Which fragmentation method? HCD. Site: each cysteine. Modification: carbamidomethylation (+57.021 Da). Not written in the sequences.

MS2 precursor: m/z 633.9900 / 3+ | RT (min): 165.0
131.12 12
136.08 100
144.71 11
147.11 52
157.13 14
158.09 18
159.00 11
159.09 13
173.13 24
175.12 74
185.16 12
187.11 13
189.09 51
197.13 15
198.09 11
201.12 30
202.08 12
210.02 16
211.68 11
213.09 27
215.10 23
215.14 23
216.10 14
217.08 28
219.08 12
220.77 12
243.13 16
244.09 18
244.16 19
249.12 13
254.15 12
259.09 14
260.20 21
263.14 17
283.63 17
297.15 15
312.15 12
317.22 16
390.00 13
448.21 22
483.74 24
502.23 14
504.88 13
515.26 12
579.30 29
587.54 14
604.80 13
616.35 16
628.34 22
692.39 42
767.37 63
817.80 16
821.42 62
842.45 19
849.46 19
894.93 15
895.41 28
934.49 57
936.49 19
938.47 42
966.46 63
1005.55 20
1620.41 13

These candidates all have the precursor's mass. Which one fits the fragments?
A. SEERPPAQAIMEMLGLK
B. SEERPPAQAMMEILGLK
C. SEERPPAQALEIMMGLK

Selected: C, SEERPPAQALEIMMGLK.

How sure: high, 90%
Peak labels:
  966.46 b9
  767.37 b7
  821.42 y7
  934.49 y8
  147.11 y1
  189.09 a2
  938.47 a9
  692.39 y6
  579.30 y5
  895.41 b8
  217.08 b2
  483.74 b9++
  215.14 int. LE-CO
  448.21 b8++
  260.20 y2
  1005.55 y9
  842.45 y15++
  317.22 y3
  243.13 int. LE
  297.15 int. PAQ
  502.23 b4
  259.09 int. EE
  604.80 b11++